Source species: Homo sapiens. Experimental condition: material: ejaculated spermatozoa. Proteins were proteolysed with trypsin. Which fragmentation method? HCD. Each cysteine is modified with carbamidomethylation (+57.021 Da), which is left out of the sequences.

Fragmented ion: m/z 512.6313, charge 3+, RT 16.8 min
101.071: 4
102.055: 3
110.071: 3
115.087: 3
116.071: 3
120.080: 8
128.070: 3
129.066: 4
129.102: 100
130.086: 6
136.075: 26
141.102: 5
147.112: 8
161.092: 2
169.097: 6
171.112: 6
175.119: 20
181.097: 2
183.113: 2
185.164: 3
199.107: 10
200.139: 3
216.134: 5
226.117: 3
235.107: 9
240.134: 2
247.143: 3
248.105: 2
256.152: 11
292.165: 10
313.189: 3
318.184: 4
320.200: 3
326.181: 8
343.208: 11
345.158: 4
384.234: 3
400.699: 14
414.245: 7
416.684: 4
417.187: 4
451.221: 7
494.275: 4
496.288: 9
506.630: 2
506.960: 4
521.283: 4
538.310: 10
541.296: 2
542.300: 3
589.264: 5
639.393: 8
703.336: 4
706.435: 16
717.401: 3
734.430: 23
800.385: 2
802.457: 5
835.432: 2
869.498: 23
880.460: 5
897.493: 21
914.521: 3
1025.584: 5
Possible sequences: {"QVRPGPVYKPAPAR": "99%"}
Mods: none; Theoretical neutral mass: 1534.8732 Da; Matched intensity: 46%; Cleavages seen: 9 of 13; From protein: Putative protein SPATA31J1 (SPATA31J1, A6NFR6); Protein positions: 131-144; Organism: Homo sapiens; Order not fixed by the main ion series: Q1-R3, P4-G5, P12-A13
Assigned peaks:
101.07	a1
136.08	imm. Y
175.12	y1
200.14	a2
240.13	int APA
256.15	y5 2+
318.18	b6 2+
320.20	y6 2+
326.18	y3-NH3
343.21	y3
384.23	b3
414.25	y4
494.28	y5-NH3
506.63	prec-H2O 3+
506.96	prec-NH3 3+
521.28	b5-NH3
538.31	b5
639.39	y6
706.44	a7
717.40	b7-NH3
734.43	b7
802.46	y7
869.50	a8
880.46	b8-NH3
897.49	b8
1025.58	b9